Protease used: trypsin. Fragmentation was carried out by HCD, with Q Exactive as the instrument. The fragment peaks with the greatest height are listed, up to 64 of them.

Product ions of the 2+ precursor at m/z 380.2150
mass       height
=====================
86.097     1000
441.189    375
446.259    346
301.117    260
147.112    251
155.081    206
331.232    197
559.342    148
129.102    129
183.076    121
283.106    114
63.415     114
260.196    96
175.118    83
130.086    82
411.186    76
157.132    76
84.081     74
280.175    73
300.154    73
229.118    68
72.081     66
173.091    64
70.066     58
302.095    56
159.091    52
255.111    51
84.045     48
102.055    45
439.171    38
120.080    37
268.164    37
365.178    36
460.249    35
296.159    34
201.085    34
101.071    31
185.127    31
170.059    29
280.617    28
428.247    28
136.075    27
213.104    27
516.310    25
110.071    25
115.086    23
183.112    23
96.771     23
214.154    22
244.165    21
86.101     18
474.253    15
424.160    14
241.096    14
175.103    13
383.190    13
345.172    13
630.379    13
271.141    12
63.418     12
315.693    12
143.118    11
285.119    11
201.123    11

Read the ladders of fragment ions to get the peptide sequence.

A neutral mass of 758.415 Da follows from the precursor at m/z 380.2150 with charge 2+.

y series (read from the C-terminus; start 19.018, water plus a proton):
y1 147.112: +128.094 = K
y2 260.196: +113.084 = L/I
y(n) 446.259: +186.063 = a gap that could be W, or A + D, or E + G
y(n) 559.342: +113.083 = L/I
y(n) 630.379: +71.037 = A
Delta (MH+ - last y): 129.04 = E

Together the steps give EAL[186.063]LK, with each open stretch written as its mass. Leu and Ile weigh the same, so both are written L.

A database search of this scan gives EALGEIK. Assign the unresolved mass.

186.063 Da is GE, whose residues add up to 186.064.
The whole peptide comes to 758.417 Da, against 758.415 measured.

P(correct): 98%
Peak annotations:
  84.045 Imm-E-H2O
  84.081 Imm-K-NH3
  86.097 Imm-L/I
  102.055 a1
  129.102 y1-H2O
  130.086 y1-NH3
  147.112 y1
  157.132 int. AL-CO
  173.091 a2
  183.076 b2-H2O
  185.127 int. AL
  201.085 b2
  260.196 y2
  280.175 y5²⁺
  296.159 b3-H2O
  300.154 int. LGE
  315.693 y6²⁺
  428.247 y4-H2O
  446.259 y4
  559.342 y5
  630.379 y6